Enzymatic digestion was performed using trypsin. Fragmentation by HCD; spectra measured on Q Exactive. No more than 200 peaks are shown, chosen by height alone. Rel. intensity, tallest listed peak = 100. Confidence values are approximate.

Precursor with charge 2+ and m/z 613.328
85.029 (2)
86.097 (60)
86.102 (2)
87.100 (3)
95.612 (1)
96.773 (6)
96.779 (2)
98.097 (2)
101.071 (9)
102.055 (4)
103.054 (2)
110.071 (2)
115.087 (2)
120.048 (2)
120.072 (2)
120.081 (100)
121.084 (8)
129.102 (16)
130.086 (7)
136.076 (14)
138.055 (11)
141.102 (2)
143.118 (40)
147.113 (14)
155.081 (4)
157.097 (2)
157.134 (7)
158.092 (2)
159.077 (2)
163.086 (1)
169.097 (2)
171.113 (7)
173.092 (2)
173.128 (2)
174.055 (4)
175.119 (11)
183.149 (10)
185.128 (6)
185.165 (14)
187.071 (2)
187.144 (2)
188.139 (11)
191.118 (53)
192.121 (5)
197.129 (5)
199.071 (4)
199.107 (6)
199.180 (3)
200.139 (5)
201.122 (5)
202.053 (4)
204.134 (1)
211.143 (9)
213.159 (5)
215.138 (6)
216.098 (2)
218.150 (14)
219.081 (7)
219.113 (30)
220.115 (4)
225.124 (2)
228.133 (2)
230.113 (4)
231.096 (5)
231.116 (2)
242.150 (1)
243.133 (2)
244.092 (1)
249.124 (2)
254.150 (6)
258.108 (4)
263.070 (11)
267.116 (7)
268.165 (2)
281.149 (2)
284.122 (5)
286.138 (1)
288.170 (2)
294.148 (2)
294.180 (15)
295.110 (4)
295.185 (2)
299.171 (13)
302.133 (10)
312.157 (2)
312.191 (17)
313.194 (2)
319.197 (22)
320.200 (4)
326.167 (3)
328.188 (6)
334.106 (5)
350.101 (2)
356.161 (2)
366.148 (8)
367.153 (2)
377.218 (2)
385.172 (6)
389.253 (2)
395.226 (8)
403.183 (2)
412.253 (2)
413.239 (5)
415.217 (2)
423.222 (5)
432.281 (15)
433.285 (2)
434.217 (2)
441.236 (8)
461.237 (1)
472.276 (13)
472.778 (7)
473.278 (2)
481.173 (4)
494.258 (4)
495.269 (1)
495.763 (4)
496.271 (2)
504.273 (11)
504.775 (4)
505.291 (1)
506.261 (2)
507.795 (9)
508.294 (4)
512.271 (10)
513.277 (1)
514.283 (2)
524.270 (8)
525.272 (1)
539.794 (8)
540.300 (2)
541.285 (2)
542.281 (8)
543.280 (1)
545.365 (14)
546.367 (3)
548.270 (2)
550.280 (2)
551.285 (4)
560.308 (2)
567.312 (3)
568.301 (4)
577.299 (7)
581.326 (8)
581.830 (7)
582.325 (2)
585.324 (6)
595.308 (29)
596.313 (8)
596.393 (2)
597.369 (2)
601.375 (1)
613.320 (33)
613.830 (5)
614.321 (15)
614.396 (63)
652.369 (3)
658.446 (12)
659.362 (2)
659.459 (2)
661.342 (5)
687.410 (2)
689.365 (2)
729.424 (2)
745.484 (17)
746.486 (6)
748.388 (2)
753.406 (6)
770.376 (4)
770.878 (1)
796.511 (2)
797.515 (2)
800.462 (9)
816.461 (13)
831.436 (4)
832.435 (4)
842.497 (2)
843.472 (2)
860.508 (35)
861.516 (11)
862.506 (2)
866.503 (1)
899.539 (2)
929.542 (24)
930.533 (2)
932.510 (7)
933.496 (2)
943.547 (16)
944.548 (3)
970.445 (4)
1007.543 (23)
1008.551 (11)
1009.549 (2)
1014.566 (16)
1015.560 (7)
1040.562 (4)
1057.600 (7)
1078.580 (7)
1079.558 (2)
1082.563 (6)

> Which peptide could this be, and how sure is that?
#1 FAM[Oxidation]DSLLLTAK (0.99)

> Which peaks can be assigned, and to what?
| m/z | ion |
|---|---|
| 147.113 | y1 |
| 218.150 | y2 |
| 319.197 | y3 |
| 432.281 | y4 |
| 545.365 | y5 |
| 658.446 | y6 |
| 745.484 | y7 |
| 860.508 | y8 |
| 1007.543 | y9 |
| 504.273 | y9++ |
| 1078.580 | y10 |
| 539.794 | y10++ |
| 219.113 | b2 |
| 366.148 | b3 |
| 481.173 | b4 |
| 129.102 | y1-H2O |
| 130.086 | y1-NH3 |
| 200.139 | y2-H2O |
| 201.122 | y2-NH3 |
| 842.497 | y8-H2O |
| 943.547 | y9-CH4SO |
| 472.276 | y9-CH4SO++ |
| 495.269 | y9-H2O++ |
| 495.763 | y9-NH3++ |
| 507.795 | y10-CH4SO++ |
| 191.118 | a2 |
| 581.326 | precursor-CH4SO++ |
| 155.081 | int. TA-H2O |
| 173.092 | int. TA |
| 187.144 | int. LT-CO |
| 197.129 | int. LT-H2O |
| 215.138 | int. LT |
| 219.081 | int. AM[Oxidation] |
| 263.070 | int. M[Oxidation]D |
| 334.106 | int. AM[Oxidation]D |
| 350.101 | int. M[Oxidation]DS |
| 86.097 | imm(L/I) |
| 120.081 | imm(F) |
| 87.100 | imm(L/I) isotope |
| 121.084 | imm(F) isotope |
| 192.121 | a2 isotope |
| 220.115 | b2 isotope |
| 320.200 | y3 isotope |
| 367.153 | b3 isotope |
| 433.285 | y4 isotope |
| 472.778 | y9-CH4SO++ isotope |
| 473.278 | y9-CH4SO++ 2nd isotope |
| 504.775 | y9++ isotope |
| 508.294 | y10-CH4SO++ isotope |
| 540.300 | y10++ isotope |
| 546.367 | y5 isotope |
| 581.830 | precursor-CH4SO++ isotope |
| 746.486 | y7 isotope |
| 861.516 | y8 isotope |
| 944.548 | y9-CH4SO isotope |
| 1008.551 | y9 isotope |
| 1009.549 | y9 2nd isotope |

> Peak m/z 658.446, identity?
The peak at m/z 658.446 is y6: the last 6 residues (LLLTAK), charge 1+.

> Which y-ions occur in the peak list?
y1, y2, y3, y4, y5, y6, y7, y8, y9 and y10.

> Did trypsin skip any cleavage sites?
There are none.